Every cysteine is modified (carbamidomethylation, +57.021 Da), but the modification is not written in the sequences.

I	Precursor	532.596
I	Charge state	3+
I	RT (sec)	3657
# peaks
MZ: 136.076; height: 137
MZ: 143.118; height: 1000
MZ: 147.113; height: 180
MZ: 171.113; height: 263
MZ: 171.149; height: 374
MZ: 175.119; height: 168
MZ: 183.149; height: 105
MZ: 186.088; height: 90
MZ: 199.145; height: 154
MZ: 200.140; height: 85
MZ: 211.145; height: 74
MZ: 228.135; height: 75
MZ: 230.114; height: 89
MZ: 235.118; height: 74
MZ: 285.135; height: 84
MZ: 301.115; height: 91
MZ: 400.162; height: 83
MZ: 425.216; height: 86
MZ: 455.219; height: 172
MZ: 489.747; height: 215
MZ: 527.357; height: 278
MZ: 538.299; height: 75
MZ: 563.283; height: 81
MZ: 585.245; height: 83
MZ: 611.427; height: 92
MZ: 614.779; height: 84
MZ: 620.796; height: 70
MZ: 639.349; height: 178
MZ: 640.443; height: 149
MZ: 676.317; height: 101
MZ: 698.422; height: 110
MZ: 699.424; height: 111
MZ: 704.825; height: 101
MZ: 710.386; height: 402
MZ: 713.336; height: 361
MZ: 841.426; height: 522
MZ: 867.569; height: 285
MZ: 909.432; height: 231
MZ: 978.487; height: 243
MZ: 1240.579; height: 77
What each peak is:
  175.12 y1
  425.22 y3
  538.30 y4
  639.35 y5
  710.39 y6
  841.43 y7
  978.49 y8
  489.75 y8 2+
  563.28 y9 2+
  1240.58 y10
  620.80 y10 2+
  713.34 y12 2+
  171.11 b2
  228.14 b3
  676.32 y11-NH3 2+
  704.83 y12-NH3 2+
  143.12 a2
  200.14 a3
  186.09 int GQ
  285.14 int FH
  301.12 int GQD
  400.16 int DFH
  136.08 Imm-Y
Best match: GLGQDFHMATLYSR - 0.99
Chemical formula: C70H106N20O21S; Monoisotopic mass: 1594.7562 Da; Intensity explained: 63%; Backbone bonds with an ion: 11 of 13; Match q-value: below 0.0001; Precursor neutral mass: 1594.766 Da; Order not shown by the fragments: G1-L2, Y12-S13

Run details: The sample was taken from Zalophus californianus. The sample: material: cerebrospinal fluid; setting: stranded animals in rehabilitation, collected post-mortem. The protease here was trypsin. Source instrument: Orbitrap Fusion Lumos.